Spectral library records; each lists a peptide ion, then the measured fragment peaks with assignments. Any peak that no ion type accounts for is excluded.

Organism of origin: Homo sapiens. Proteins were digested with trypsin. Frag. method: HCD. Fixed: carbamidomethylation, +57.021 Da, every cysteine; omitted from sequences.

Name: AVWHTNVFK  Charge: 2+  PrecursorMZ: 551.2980
(294.182, 54%) [y2];
(315.165, 8%) [TNV internal];
(364.195, 17%) [y6-H2O²⁺];
(373.202, 27%) [y6²⁺];
(393.250, 5%) [y3];
(452.223, 17%) [HTNV internal];
(457.238, 32%) [y7-H2O²⁺];
(457.731, 72%) [y7-NH3²⁺];
(466.244, 87%) [y7²⁺];
(494.252, 6%) [b4];
(507.292, 16%) [y4];
(542.289, 22%) [parent-H2O²⁺];
(590.329, 6%) [y5-H2O];
(595.293, 7%) [b5];
(608.341, 70%) [y5];
(691.335, 17%) [b6-H2O];
(709.342, 23%) [b6];
(727.390, 39%) [y6-H2O];
(728.377, 27%) [y6-NH3];
(745.397, 100%) [y6];
(790.394, 8%) [b7-H2O];
(808.413, 35%) [b7];
(914.462, 7%) [y7-NH3];
(931.478, 71%) [y7]
Estimated confidence: 0.99

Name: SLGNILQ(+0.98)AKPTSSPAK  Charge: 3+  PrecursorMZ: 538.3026
(183.113, 1%) [b2-H2O];
(199.180, 5%) [IL-CO internal];
(200.139, 9%) [y2-H2O];
(201.123, 20%) [b2];
(215.139, 2%) [LQ(+0.98)-CO internal];
(218.151, 1%) [y2];
(227.175, 3%) [IL internal];
(228.135, 1%) [NI internal];
(240.134, 3%) [b3-H2O];
(243.134, 3%) [LQ(+0.98) internal];
(258.144, 4%) [b3];
(285.156, 25%) [LGN internal];
(297.192, 1%) [y3-H2O];
(314.172, 1%) [LQ(+0.98)A internal];
(315.202, 11%) [y3];
(344.189, 5%) [y7²⁺];
(355.161, 2%) [b4-NH3];
(372.187, 2%) [b4];
(398.243, 6%) [LGNI internal];
(402.233, 4%) [y4];
(408.232, 3%) [y8²⁺];
(442.269, 1%) [LQ(+0.98)AK internal];
(443.752, 3%) [y9²⁺];
(485.274, 1%) [b5];
(489.267, 3%) [y5];
(499.275, 7%) [y10-H2O²⁺];
(508.275, 5%) [y10²⁺];
(532.298, 1%) [parent-H2O³⁺];
(554.299, 2%) [b11-NH3²⁺];
(564.817, 28%) [y11²⁺];
(572.300, 1%) [y6-H2O];
(590.313, 4%) [y6];
(621.365, 12%) [y12²⁺];
(669.355, 4%) [y7-H2O];
(678.385, 9%) [y13²⁺];
(687.366, 66%) [y7];
(697.885, 3%) [y14-H2O²⁺];
(698.381, 6%) [b14²⁺];
(706.890, 100%) [y14²⁺];
(763.427, 2%) [y15²⁺];
(797.448, 1%) [y8-H2O];
(815.464, 13%) [y8];
(886.500, 23%) [y9];
(997.526, 4%) [y10-H2O];
(1015.540, 28%) [y10];
(1128.624, 18%) [y11]
Estimated confidence: 0.99

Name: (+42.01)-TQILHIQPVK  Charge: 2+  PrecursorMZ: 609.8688
(110.073, 8%) [imm(H)];
(129.103, 15%) [y1-H2O];
(130.088, 14%) [y1-NH3];
(147.114, 27%) [y1];
(169.135, 17%) [PV-CO internal];
(197.130, 9%) [PV internal];
(199.182, 12%) [IL-CO internal];
(223.157, 3%) [LH-CO internal];
(226.121, 20%) [QP internal];
(227.178, 5%) [IL internal];
(242.152, 3%) [QI internal];
(246.183, 5%) [y2];
(251.152, 9%) [LH internal];
(254.116, 100%) [b2-H2O];
(272.127, 3%) [b2];
(309.177, 3%) [b5-H2O²⁺];
(325.189, 4%) [QPV internal];
(339.206, 4%) [IQP internal];
(343.237, 53%) [y3];
(364.237, 10%) [ILH internal];
(365.719, 2%) [b6-H2O²⁺];
(367.201, 49%) [b3-H2O];
(379.212, 12%) [HIQ internal];
(417.766, 3%) [y7²⁺];
(429.749, 41%) [b7-H2O²⁺];
(453.286, 12%) [y4-H2O];
(454.270, 18%) [y4-NH3];
(471.297, 8%) [y4];
(474.313, 3%) [y8²⁺];
(477.322, 2%) [ILHI internal];
(478.277, 6%) [b8-H2O²⁺];
(480.286, 18%) [b4-H2O];
(492.298, 11%) [QILH internal];
(529.830, 3%) [y9-NH3²⁺];
(584.382, 18%) [y5];
(600.864, 63%) [parent-H2O²⁺];
(617.346, 36%) [b5-H2O];
(721.444, 42%) [y6];
(730.431, 23%) [b6-H2O];
(834.530, 45%) [y7];
(858.490, 41%) [b7-H2O];
(876.506, 3%) [b7];
(947.612, 26%) [y8];
(955.548, 2%) [b8-H2O];
(1054.614, 7%) [b9-H2O]
Estimated confidence: 0.99

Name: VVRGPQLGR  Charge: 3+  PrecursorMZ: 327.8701
(112.087, 4%) [imm(R-NH3)];
(155.081, 2%) [GP internal];
(157.108, 2%) [y1-H2O];
(158.092, 11%) [y1-NH3];
(171.149, 16%) [a2];
(175.119, 22%) [y1];
(199.144, 2%) [b2];
(206.637, 2%) [b4²⁺];
(214.129, 1%) [y2-H2O];
(215.114, 8%) [y2-NH3];
(232.140, 19%) [y2];
(256.176, 7%) [VR internal];
(285.671, 2%) [y5²⁺];
(310.187, 1%) [b6-H2O²⁺];
(313.198, 4%) [VRG internal];
(345.224, 28%) [y3];
(355.245, 4%) [b3];
(383.719, 24%) [y7-NH3²⁺];
(384.271, 3%) [a4];
(392.232, 47%) [y7²⁺];
(395.238, 2%) [b4-NH3];
(410.250, 1%) [VRGP internal];
(412.266, 11%) [b4];
(433.253, 51%) [y8-NH3²⁺];
(439.241, 5%) [RGPQ internal];
(441.766, 100%) [y8²⁺];
(456.256, 16%) [y4-NH3];
(473.282, 6%) [y4];
(570.336, 4%) [y5];
(609.385, 3%) [a6];
(610.330, 5%) [y6-NH3];
(627.356, 22%) [y6];
(637.378, 6%) [b6];
(766.432, 5%) [y7-NH3]
Estimated confidence: 0.99